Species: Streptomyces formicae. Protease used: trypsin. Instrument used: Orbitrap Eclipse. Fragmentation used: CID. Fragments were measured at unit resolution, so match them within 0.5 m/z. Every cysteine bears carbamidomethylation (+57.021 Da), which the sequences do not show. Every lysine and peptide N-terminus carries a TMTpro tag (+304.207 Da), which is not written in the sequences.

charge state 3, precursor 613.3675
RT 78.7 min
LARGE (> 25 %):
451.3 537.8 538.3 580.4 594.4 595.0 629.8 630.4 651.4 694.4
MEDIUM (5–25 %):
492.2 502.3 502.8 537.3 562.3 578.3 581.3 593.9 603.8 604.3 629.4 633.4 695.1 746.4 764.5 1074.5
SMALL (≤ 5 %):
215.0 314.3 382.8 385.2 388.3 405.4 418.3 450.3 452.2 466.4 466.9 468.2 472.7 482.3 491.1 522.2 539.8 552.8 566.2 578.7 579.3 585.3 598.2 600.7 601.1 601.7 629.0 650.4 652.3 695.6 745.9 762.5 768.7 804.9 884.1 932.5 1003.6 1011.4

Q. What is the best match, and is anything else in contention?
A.
- VTEQIGAALAEK (confidence 0.99)

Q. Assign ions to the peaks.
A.
ion	m/z
y4++	382.8
y1+	451.3
y1+ iso1	452.2
b6++	466.9
b7++	502.3
b8++	537.8
y2-H2O+	562.3
y2+	580.4
y2+ iso1	581.3
y9-H2O++	593.9
b9++	594.4
b10++	629.8
y3-H2O+	633.4
y3+	651.4
y3+ iso1	652.3
b11++	694.4
y4-H2O+	746.4
b4+	762.5
y4+	764.5
b6+	932.5
b7+	1003.6
b8+	1074.5

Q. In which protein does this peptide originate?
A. GDP-mannose 6-dehydrogenase (KY5_0166c, A0A291Q116), residues 102 to 113.

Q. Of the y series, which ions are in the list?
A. y1, y2, y3 and y4.